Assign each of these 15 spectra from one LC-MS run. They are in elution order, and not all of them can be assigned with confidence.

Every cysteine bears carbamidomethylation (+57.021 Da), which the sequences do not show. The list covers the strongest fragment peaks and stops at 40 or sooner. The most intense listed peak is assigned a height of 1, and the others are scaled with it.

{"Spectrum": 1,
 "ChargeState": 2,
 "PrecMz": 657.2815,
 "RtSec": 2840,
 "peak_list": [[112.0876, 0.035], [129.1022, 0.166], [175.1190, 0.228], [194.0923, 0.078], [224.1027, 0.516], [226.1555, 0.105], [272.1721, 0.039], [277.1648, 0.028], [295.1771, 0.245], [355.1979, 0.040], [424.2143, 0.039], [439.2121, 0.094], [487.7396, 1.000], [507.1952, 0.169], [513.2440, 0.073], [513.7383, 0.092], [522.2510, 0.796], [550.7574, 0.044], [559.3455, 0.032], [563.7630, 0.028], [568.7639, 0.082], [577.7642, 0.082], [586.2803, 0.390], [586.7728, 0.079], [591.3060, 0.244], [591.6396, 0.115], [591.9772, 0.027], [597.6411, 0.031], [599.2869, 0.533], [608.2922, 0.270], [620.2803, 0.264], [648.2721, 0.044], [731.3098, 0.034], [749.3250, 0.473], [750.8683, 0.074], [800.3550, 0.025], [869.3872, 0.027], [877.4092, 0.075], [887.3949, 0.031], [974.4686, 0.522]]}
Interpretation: ATS(ph)PKELGCDR - very strong
Formula: C49H85N16O22PS
Calculated monoisotopic mass: 1312.5483 Da
Error: +0.1 ppm
Intensity explained: 57%
Order not fixed by the main ion series: A1-S3, G8-D10
Fragment matches:
* 112.0876 = imm. R-17
* 175.1190 = y(1)
* 226.1555 = int PK
* 355.1979 = b(7)-98^2
* 439.2121 = y(7)^2
* 487.7396 = y(8)^2
* 507.1952 = y(4)
* 522.2510 = y(9)-98^2
* 608.2922 = prec-98^2
* 620.2803 = y(5)
* 648.2721 = prec-18^2
* 731.3098 = y(6)-18
* 749.3250 = y(6)
* 877.4092 = y(7)
* 974.4686 = y(8)

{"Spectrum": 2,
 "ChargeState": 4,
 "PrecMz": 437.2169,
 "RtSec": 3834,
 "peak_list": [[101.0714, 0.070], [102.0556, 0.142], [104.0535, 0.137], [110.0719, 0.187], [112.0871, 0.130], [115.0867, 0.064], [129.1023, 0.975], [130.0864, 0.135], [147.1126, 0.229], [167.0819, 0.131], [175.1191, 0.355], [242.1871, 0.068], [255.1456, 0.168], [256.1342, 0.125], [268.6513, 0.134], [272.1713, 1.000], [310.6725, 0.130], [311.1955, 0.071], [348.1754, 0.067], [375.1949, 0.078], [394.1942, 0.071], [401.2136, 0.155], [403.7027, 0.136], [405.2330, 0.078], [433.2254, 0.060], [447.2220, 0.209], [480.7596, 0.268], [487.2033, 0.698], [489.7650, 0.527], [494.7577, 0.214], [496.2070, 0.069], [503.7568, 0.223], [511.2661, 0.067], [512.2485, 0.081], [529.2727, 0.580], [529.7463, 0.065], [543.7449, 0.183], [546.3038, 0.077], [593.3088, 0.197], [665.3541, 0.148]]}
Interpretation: RRTHS(ph)EGSLLQEPR - moderate; alternatively RRT(ph)HSEGSLLQEPR - very weak
Too few site-determining ions to place the modification firmly.
Fragment matches (top candidate):
* 101.0714 = imm. Q
* 102.0556 = imm. E
* 110.0719 = imm. H
* 112.0871 = imm. R-17
* 175.1191 = y(1)
* 255.1456 = y(2)-17
* 256.1342 = y(4)-18^2
* 272.1713 = y(2)
* 310.6725 = b(5)-98^2
* 375.1949 = b(6)-98^2
* 401.2136 = y(3)
* 403.7027 = b(7)-98^2
* 447.2220 = b(8)-98^2
* 487.2033 = b(8)-18^2
* 496.2070 = b(8)^2
* 503.7568 = b(9)-98^2
* 511.2661 = y(4)-18
* 512.2485 = y(4)-17
* 529.2727 = y(4)
* 543.7449 = b(9)-18^2

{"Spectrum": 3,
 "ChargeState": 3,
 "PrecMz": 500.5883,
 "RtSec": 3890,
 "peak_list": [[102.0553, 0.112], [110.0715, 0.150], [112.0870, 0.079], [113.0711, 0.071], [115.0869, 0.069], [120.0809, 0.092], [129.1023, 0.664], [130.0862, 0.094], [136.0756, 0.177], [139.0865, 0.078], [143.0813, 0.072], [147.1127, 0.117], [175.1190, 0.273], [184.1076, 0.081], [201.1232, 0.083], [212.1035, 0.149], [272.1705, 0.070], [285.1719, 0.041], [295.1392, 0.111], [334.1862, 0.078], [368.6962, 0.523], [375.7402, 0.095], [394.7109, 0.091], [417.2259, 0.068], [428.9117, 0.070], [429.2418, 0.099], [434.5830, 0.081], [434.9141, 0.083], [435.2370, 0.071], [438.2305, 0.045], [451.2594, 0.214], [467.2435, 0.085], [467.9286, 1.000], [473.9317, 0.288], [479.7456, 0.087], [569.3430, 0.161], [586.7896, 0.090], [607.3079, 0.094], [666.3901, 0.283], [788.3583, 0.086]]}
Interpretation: RREAPGS(ph)PPLSPR - strong
Formula: C60H103N22O21P
Calculated monoisotopic mass: 1498.7406 Da
Error: +1.7 ppm
Intensity explained: 43%
Order not fixed by the main ion series: R1-G6, P9-S11
Fragment matches:
* 102.0553 = imm. E
* 112.0870 = imm. R-17
* 175.1190 = y(1)
* 272.1705 = y(2)
* 285.1719 = y(5)^2
* 334.1862 = b(6)^2
* 368.6962 = b(7)-98^2
* 417.2259 = b(8)-98^2
* 467.9286 = prec-98^3
* 569.3430 = y(5)
* 666.3901 = y(6)

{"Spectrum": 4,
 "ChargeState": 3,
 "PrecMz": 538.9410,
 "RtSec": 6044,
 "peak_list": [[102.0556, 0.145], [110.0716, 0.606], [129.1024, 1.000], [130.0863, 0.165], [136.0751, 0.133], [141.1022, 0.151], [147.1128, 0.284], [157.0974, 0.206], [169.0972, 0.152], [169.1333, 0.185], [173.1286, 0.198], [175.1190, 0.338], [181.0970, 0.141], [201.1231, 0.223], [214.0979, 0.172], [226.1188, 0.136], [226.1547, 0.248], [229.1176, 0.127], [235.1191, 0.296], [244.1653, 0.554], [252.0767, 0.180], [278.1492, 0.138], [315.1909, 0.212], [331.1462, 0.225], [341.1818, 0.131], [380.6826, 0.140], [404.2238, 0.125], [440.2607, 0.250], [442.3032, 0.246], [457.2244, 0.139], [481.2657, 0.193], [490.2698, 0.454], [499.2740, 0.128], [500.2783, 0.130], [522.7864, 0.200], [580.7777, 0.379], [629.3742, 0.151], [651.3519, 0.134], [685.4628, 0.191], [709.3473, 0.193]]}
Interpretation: HPGCTT(ph)PVTVKIPK - moderate; alternatively HPGCT(ph)TPVTVKIPK - very weak
Too few site-determining ions to place the modification firmly.
Fragment matches (top candidate):
* 110.0716 = imm. H
* 129.1024 = y(1)-18
* 130.0863 = y(1)-17
* 147.1128 = y(1)
* 226.1547 = y(2)-18
* 235.1191 = b(2)
* 244.1653 = y(2)
* 442.3032 = int TVKI
* 522.7864 = y(9)-18^2
* 685.4628 = y(6)

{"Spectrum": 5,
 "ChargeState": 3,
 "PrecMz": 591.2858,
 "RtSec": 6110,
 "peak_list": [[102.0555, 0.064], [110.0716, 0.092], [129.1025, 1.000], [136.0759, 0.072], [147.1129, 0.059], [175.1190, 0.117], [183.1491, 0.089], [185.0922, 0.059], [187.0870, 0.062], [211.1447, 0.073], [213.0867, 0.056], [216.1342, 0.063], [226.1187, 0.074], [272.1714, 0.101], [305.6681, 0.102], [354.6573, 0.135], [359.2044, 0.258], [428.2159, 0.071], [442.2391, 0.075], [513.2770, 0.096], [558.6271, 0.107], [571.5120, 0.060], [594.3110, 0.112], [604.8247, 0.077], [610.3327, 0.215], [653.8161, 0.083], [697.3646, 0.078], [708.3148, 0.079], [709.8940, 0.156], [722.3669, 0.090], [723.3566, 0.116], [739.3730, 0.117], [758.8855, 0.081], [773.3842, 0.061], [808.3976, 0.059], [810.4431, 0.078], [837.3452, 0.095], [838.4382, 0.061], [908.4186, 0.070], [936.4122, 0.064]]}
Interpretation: KTES(ph)PIKLSPAT(ph)PSR - strong; alternatively KT(ph)ESPIKLSPAT(ph)PSR - very weak
Too few site-determining ions to place the modification firmly.
Formula: C70H124N20O29P2
Calculated monoisotopic mass: 1770.8318 Da
Error: +2.1 ppm
Intensity explained: 35%
Order not fixed by the main ion series: K1-K7, L8-S9, P10-T12, P13-S14
Fragment matches (top candidate):
* 102.0555 = imm. E
* 175.1190 = y(1)
* 305.6681 = y(6)-98^2
* 354.6573 = y(6)^2
* 359.2044 = y(3)
* 428.2159 = b(4)-98
* 442.2391 = y(4)-98
* 513.2770 = y(5)-98
* 558.6271 = prec-98^3
* 610.3327 = y(6)-98
* 697.3646 = y(7)-98
* 708.3148 = y(6)
* 773.3842 = y(14)-98^2
* 810.4431 = y(8)-98
* 908.4186 = y(8)

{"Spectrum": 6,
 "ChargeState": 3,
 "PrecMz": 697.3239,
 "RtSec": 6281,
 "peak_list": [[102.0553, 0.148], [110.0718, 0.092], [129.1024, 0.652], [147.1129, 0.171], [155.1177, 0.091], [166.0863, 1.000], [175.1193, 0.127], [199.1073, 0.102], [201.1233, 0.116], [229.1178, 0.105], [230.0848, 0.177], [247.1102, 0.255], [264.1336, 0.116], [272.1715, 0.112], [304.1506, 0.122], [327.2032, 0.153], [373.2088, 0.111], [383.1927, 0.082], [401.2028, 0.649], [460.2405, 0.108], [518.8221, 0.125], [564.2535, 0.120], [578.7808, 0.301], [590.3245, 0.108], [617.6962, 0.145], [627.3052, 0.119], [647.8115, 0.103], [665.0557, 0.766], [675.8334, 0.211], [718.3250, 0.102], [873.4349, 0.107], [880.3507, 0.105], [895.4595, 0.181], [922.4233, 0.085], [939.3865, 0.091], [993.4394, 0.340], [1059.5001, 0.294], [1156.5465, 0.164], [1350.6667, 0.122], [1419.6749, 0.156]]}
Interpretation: VM(ox)PTKS(ph)PPPPGGGNLGMNSR - moderate; alternatively VM(ox)PT(ph)KSPPPPGGGNLGMNSR - very weak
Too few site-determining ions to place the modification firmly.
Fragment matches (top candidate):
* 175.1193 = y(1)
* 247.1102 = b(2)
* 327.2032 = int PTK
* 564.2535 = y(5)
* 578.7808 = y(12)^2
* 627.3052 = y(13)^2
* 675.8334 = y(14)^2
* 873.4349 = y(18)-98^2
* 922.4233 = y(18)^2
* 1059.5001 = y(11)
* 1156.5465 = y(12)
* 1350.6667 = y(14)
* 1419.6749 = y(15)-98

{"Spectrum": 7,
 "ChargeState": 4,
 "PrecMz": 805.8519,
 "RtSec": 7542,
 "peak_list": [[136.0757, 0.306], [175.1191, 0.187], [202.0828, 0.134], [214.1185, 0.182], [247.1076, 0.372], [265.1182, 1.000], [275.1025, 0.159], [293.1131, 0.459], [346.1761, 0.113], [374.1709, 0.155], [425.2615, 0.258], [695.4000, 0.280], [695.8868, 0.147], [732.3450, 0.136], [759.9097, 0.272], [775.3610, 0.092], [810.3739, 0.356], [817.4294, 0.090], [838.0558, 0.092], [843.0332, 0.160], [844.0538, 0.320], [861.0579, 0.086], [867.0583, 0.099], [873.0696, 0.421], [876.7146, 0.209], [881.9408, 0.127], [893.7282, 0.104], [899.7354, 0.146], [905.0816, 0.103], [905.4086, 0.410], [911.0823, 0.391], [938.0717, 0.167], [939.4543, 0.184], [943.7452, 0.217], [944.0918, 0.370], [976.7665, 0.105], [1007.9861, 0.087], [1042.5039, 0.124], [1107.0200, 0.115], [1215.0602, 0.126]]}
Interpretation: EYVNSTSEES(ph)HDEDEIRPVQQQDLHR - strong
Formula: C129H199N40O55P
Calculated monoisotopic mass: 3219.3742 Da
Error: +1.3 ppm
Intensity explained: 53%
Order not fixed by the main ion series: E1-Y2, N4-S5, S7-S10, E15-D23, L24-H25
Fragment matches:
* 136.0757 = imm. Y
* 175.1191 = y(1)
* 202.0828 = int NS
* 214.1185 = int VN
* 265.1182 = a(2)
* 275.1025 = b(2)-18
* 293.1131 = b(2)
* 374.1709 = b(3)-18
* 425.2615 = y(3)
* 759.9097 = y(12)^2
* 817.4294 = y(13)^2
* 843.0332 = y(20)^3
* 876.7146 = y(21)^3
* 881.9408 = y(14)^2
* 939.4543 = y(15)^2
* 943.7452 = y(23)^3
* 976.7665 = y(24)^3
* 1007.9861 = y(16)^2
* 1042.5039 = y(17)-98^2
* 1107.0200 = y(18)-98^2
* 1215.0602 = y(20)-98^2

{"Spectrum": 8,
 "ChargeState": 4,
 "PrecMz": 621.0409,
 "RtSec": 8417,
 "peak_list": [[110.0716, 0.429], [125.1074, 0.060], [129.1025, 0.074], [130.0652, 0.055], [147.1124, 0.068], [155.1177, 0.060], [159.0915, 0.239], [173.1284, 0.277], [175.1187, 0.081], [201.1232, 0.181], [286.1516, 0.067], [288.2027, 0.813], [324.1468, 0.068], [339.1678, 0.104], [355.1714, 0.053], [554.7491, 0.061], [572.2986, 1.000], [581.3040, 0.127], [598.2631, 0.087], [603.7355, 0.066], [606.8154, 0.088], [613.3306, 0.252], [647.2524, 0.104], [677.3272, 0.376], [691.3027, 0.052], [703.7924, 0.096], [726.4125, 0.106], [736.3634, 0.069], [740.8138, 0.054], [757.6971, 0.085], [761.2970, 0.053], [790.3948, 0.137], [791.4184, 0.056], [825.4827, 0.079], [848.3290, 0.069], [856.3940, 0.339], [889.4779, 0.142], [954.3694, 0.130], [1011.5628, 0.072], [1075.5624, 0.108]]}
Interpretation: LSSESHHGGS(ph)PIHWVLPAGM(ox)SAK - weak; alternatively LSS(ph)ESHHGGSPIHWVLPAGM(ox)SAK - very weak; alternatively LSSES(ph)HHGGSPIHWVLPAGM(ox)SAK - very weak
Too few site-determining ions to place the modification firmly.
Fragment matches (top candidate):
* 110.0716 = imm. H
* 129.1025 = y(1)-18
* 147.1124 = y(1)
* 159.0915 = imm. W
* 173.1284 = a(2)
* 201.1232 = b(2)
* 339.1678 = y(7)^2
* 606.8154 = y(11)^2
* 613.3306 = y(7)-64
* 677.3272 = y(7)
* 703.7924 = b(13)^2
* 726.4125 = y(8)-64
* 825.4827 = y(9)-64
* 889.4779 = y(9)
* 1011.5628 = y(10)-64
* 1075.5624 = y(10)

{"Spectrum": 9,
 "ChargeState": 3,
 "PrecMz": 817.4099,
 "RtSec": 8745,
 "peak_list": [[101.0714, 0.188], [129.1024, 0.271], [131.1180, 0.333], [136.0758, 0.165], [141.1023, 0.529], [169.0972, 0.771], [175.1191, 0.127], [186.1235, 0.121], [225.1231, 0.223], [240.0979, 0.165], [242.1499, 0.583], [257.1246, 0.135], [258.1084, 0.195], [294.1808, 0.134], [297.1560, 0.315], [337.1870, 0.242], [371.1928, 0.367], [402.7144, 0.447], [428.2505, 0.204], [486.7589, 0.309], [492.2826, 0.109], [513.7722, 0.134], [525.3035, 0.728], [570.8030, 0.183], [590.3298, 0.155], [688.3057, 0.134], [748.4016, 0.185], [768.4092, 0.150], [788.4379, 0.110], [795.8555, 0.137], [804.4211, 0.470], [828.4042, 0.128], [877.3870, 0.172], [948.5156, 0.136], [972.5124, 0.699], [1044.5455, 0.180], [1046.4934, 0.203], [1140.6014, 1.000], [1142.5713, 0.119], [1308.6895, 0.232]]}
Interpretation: QQPT(ph)PLTPAQPAPAPAPATTTGTR - weak; alternatively QQPTPLT(ph)PAQPAPAPAPATTTGTR - weak
Too few site-determining ions to place the modification firmly.
Fragment matches (top candidate):
* 101.0714 = a(1)
* 175.1191 = y(1)
* 240.0979 = b(2)-17
* 257.1246 = b(2)
* 297.1560 = int PAQ
* 337.1870 = int PAPA
* 371.1928 = int PATT
* 402.7144 = y(8)^2
* 486.7589 = y(10)^2
* 570.8030 = y(12)^2
* 748.4016 = b(7)-98
* 804.4211 = y(8)
* 972.5124 = y(10)
* 1044.5455 = b(10)-98
* 1140.6014 = y(12)
* 1308.6895 = y(14)

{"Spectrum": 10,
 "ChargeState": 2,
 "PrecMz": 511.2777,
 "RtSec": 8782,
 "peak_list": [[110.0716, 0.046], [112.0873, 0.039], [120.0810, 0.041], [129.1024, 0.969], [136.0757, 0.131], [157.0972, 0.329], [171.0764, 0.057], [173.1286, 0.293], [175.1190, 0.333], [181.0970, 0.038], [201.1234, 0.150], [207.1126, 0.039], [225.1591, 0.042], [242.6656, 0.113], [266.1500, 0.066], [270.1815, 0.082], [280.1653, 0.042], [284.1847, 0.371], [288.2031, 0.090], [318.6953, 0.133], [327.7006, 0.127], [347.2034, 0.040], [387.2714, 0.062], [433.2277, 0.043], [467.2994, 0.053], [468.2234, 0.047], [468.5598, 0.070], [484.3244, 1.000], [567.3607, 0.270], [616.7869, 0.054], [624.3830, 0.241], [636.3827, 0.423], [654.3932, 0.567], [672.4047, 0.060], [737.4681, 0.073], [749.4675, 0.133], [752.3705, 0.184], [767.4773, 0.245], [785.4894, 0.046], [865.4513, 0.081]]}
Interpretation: GVIST(ph)PVIR - very strong
Formula: C42H77N12O15P
Calculated monoisotopic mass: 1020.5369 Da
Error: +3.9 ppm
Intensity explained: 75%
Order not fixed by the main ion series: G1-V2, S4-T5
Fragment matches:
* 112.0873 = imm. R-17
* 129.1024 = a(2)
* 157.0972 = b(2)
* 173.1286 = int IS-28
* 175.1190 = y(1)
* 201.1234 = int IS
* 242.6656 = y(4)^2
* 270.1815 = b(3)
* 284.1847 = y(5)-98^2
* 288.2031 = y(2)
* 327.7006 = y(6)-98^2
* 387.2714 = y(3)
* 433.2277 = y(7)^2
* 467.2994 = y(4)-17
* 484.3244 = y(4)
* 567.3607 = y(5)-98
* 654.3932 = y(6)-98
* 752.3705 = y(6)
* 767.4773 = y(7)-98
* 865.4513 = y(7)

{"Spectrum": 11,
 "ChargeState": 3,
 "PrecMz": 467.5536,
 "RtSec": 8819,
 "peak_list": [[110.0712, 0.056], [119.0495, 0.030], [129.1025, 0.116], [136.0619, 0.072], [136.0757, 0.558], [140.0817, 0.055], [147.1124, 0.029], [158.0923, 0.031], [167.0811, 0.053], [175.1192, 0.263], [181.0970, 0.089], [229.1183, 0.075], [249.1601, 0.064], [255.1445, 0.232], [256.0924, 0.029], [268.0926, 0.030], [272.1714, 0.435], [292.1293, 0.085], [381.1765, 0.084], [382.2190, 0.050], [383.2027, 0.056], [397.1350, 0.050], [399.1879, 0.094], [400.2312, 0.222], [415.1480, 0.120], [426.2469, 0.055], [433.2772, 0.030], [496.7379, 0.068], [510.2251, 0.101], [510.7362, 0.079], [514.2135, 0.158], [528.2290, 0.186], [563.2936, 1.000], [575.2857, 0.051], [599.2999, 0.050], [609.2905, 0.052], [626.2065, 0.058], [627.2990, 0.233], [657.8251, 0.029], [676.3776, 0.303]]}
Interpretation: IDS(ph)TEVIYQPR - weak; alternatively IDST(ph)EVIYQPR - weak
Too few site-determining ions to place the modification firmly.
Fragment matches (top candidate):
* 136.0757 = imm. Y
* 158.0923 = y(1)-17
* 175.1192 = y(1)
* 229.1183 = b(2)
* 255.1445 = y(2)-17
* 272.1714 = y(2)
* 292.1293 = int YQ
* 382.2190 = y(3)-18
* 383.2027 = y(3)-17
* 399.1879 = b(4)-98
* 400.2312 = y(3)
* 528.2290 = b(5)-98
* 563.2936 = y(4)
* 626.2065 = b(5)
* 627.2990 = b(6)-98
* 676.3776 = y(5)

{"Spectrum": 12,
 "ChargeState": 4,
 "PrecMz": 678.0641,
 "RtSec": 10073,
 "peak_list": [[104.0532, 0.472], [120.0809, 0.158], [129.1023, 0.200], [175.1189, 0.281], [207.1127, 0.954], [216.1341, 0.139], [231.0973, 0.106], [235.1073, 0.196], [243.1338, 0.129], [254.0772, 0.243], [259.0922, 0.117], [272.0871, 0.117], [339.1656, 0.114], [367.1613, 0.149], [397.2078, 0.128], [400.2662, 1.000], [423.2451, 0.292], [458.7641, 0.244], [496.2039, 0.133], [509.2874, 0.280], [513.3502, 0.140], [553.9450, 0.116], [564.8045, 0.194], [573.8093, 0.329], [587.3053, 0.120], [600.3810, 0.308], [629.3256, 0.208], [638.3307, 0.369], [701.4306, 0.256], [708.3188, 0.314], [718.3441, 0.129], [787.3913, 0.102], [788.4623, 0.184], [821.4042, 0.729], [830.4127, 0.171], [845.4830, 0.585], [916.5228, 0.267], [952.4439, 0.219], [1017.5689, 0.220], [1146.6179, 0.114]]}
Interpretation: SFSKEELMSS(ph)DLEETAGSTSIPKR - moderate; alternatively SFSKEELMS(ph)SDLEETAGSTSIPKR - very weak
Too few site-determining ions to place the modification firmly.
Fragment matches (top candidate):
* 104.0532 = imm. M
* 120.0809 = imm. F
* 175.1189 = y(1)
* 207.1127 = a(2)
* 216.1341 = int SK
* 231.0973 = int ET
* 235.1073 = b(2)
* 243.1338 = int EL
* 259.0922 = int EE
* 400.2662 = y(3)
* 423.2451 = y(8)^2
* 458.7641 = y(9)^2
* 509.2874 = y(10)^2
* 513.3502 = y(4)
* 564.8045 = y(11)-18^2
* 573.8093 = y(11)^2
* 600.3810 = y(5)
* 629.3256 = y(12)-18^2
* 638.3307 = y(12)^2
* 701.4306 = y(6)
* 708.3188 = b(6)
* 788.4623 = y(7)
* 821.4042 = b(7)
* 830.4127 = y(16)-98^2
* 845.4830 = y(8)
* 916.5228 = y(9)
* 952.4439 = b(8)
* 1017.5689 = y(10)
* 1146.6179 = y(11)

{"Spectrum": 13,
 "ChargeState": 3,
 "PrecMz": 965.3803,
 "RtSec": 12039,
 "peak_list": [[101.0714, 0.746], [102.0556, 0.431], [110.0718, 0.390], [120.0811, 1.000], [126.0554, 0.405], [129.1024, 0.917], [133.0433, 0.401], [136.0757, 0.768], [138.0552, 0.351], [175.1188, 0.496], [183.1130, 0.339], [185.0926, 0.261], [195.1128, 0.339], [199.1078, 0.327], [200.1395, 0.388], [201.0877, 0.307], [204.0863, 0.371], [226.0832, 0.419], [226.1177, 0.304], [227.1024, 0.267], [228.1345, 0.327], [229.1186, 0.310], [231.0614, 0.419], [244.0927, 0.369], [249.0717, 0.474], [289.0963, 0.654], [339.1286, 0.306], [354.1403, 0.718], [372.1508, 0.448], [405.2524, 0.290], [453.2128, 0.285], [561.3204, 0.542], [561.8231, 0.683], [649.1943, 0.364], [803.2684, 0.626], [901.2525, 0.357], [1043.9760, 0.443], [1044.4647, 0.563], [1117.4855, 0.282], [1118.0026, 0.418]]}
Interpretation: ENQVVELHYDAICQYMGPS(ph)DTDDD - weak; alternatively ENQVVELHYDAICQYMGPSDT(ph)DDD - very weak
Too few site-determining ions to place the modification firmly.
Fragment matches (top candidate):
* 101.0714 = imm. Q
* 102.0556 = a(1)
* 110.0718 = imm. H
* 133.0433 = imm. C(cam)
* 136.0757 = imm. Y
* 226.0832 = b(2)-18
* 231.0614 = y(2)-18
* 244.0927 = b(2)
* 249.0717 = y(2)
* 354.1403 = b(3)-18
* 372.1508 = b(3)
* 453.2128 = b(4)-18
* 649.1943 = y(6)-98
* 803.2684 = y(8)-98
* 901.2525 = y(8)

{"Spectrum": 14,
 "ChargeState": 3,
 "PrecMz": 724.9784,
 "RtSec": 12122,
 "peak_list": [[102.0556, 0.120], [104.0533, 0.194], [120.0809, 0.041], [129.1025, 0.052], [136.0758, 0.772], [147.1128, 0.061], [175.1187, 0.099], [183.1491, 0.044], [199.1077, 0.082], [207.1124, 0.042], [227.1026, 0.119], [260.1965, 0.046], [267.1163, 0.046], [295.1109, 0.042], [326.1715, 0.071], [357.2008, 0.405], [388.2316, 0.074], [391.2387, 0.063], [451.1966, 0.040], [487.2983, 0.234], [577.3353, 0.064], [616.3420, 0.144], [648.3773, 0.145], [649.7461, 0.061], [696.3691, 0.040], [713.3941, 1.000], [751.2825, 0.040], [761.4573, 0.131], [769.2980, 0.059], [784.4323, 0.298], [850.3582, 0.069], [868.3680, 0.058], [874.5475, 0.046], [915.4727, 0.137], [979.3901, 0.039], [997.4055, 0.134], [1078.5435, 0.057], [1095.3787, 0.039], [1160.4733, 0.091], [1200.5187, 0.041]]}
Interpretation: AYS(ph)FCGTVEYMAPEVVNR - moderate; alternatively AYSFCGT(ph)VEYMAPEVVNR - very weak
Too few site-determining ions to place the modification firmly.
Fragment matches (top candidate):
* 102.0556 = imm. E
* 104.0533 = imm. M
* 120.0809 = imm. F
* 136.0758 = imm. Y
* 175.1187 = y(1)
* 199.1077 = int PE-28
* 207.1124 = a(2)
* 227.1026 = int PE
* 267.1163 = int YM-28
* 295.1109 = int YM
* 326.1715 = int PEV
* 357.2008 = y(6)^2
* 388.2316 = y(3)
* 451.1966 = b(4)-98
* 487.2983 = y(4)
* 616.3420 = y(5)
* 696.3691 = y(6)-17
* 713.3941 = y(6)
* 769.2980 = b(7)-98
* 784.4323 = y(7)
* 868.3680 = b(8)-98
* 915.4727 = y(8)
* 997.4055 = b(9)-98
* 1078.5435 = y(9)
* 1095.3787 = b(9)
* 1160.4733 = b(10)-98

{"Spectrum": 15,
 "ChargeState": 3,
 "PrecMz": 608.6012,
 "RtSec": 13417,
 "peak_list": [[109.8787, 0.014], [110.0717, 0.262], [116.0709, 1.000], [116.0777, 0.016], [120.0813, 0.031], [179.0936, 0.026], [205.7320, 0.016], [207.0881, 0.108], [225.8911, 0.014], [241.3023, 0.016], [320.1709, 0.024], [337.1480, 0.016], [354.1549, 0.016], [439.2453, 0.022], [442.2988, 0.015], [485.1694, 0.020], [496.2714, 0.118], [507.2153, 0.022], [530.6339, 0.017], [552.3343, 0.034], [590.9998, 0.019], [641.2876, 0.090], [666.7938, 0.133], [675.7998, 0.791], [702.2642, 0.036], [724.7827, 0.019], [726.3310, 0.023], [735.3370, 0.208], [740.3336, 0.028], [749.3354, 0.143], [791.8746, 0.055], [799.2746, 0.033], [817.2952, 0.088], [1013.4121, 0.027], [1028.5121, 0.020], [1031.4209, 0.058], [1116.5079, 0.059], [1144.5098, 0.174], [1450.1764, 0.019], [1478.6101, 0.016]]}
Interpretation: EDREGDDLTLHS(ph)FLP - very strong
Formula: C75H115N20O31P
Calculated monoisotopic mass: 1822.7775 Da
Error: +2.4 ppm
Intensity explained: 74%
Order not fixed by the main ion series: E1-D6, L8-T9, F13-L14
Fragment matches:
* 110.0717 = imm. H
* 116.0709 = y(1)
* 120.0813 = imm. F
* 507.2153 = b(9)-18^2
* 641.2876 = b(11)^2
* 675.7998 = b(12)-98^2
* 702.2642 = b(6)
* 724.7827 = b(12)^2
* 749.3354 = b(13)-98^2
* 799.2746 = b(7)-18
* 817.2952 = b(7)
* 1013.4121 = b(9)-18
* 1031.4209 = b(9)
* 1116.5079 = a(10)
* 1144.5098 = b(10)

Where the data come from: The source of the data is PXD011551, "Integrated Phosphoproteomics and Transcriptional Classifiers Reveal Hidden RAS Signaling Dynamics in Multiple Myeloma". Species: Homo sapiens. Experimental condition: health: multiple myeloma; strain: MM.1S; extract: phosphopeptide enrichment (Fe3+-IMAC). The protease here was trypsin. MS/MS on Q Exactive Plus, fragmentation by HCD.